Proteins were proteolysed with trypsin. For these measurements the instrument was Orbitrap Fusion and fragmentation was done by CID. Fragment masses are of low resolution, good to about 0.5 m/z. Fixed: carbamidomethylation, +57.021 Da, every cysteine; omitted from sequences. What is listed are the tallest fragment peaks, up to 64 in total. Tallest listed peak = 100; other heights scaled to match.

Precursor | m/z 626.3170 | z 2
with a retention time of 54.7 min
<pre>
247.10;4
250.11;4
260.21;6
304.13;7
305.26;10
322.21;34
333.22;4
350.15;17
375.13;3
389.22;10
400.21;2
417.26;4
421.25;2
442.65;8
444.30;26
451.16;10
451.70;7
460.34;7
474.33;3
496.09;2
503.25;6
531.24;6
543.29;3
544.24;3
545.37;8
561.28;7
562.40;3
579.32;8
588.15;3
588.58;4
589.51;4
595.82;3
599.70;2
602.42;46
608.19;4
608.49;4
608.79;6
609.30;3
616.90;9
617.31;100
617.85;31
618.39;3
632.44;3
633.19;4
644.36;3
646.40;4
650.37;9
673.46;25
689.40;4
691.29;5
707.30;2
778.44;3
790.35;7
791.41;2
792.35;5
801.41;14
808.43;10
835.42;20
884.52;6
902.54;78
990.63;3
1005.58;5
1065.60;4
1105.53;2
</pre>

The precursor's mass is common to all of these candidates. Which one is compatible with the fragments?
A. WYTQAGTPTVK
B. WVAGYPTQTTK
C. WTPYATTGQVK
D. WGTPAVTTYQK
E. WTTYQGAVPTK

Answer: A (WYTQAGTPTVK). Matched b and y fragment ions: 15 for A, 2 for B, 3 for C, 3 for D and 5 for E.

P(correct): 0.99
Identified fragments: 617.31 is p-H2O 2+, 902.54 is y9, 602.42 is y6, 322.21 is a2, 444.30 is y4, 673.46 is y7, 350.15 is b2, 801.41 is y8, 451.16 is b3, 808.43 is b7, 650.37 is b5, 545.37 is y5, 579.32 is b4, 790.35 is b7-H2O, 561.28 is b4-H2O, 884.52 is y9-H2O, 1065.60 is y10, 689.40 is b6-H2O, 1105.53 is b10, 707.30 is b6